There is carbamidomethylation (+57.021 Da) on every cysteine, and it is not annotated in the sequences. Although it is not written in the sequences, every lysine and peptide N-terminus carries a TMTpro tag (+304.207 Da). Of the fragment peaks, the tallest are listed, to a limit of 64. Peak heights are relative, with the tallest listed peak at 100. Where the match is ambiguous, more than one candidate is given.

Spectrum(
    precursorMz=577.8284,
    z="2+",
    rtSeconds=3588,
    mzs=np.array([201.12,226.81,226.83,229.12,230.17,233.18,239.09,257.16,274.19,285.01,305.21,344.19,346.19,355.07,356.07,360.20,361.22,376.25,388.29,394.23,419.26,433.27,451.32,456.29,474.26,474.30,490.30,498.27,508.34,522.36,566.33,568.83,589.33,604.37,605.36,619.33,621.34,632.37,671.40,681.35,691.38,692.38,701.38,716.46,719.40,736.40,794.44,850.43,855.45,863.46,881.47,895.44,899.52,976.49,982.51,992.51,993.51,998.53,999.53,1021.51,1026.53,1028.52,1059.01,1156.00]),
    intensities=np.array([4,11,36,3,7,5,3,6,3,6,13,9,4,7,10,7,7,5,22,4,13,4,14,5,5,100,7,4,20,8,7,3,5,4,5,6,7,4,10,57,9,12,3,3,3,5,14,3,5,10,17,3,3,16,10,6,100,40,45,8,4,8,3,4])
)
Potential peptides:
* NFDLSVR 99%
Modifications: only the fixed ones
Elemental formula: C45[13C]7H84N12[15N]2O15
Error: +0.5 ppm
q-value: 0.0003
From protein: Phenylalanine--tRNA ligase beta subunit (pheT, Q6MMJ1)
Protein positions: 807-813
Measured neutral mass: 1153.642 Da
Matched peaks: 474.30: y4, 681.35: b3, 881.47: b5, 794.44: b4, 305.21: whole tag, 419.26: b1, 863.46: b5-H2O, 344.19: y3-NH3, 361.22: y3, 566.33: b2, 257.16: y2-NH3, 736.40: y6, 589.33: y5, 456.29: y4-H2O, 568.83: precursor-H2O²⁺, 274.19: y2

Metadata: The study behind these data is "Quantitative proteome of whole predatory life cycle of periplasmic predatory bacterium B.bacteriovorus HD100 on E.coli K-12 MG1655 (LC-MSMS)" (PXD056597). The specimen is from Bdellovibrio bacteriovorus HD100. The sample: strain: HD100 and K-12 MG1655; material: cell pellet; genotype: wild type; medium: Ca/HEPES buffer. Protease for the digest: trypsin. Run on Orbitrap Fusion Lumos.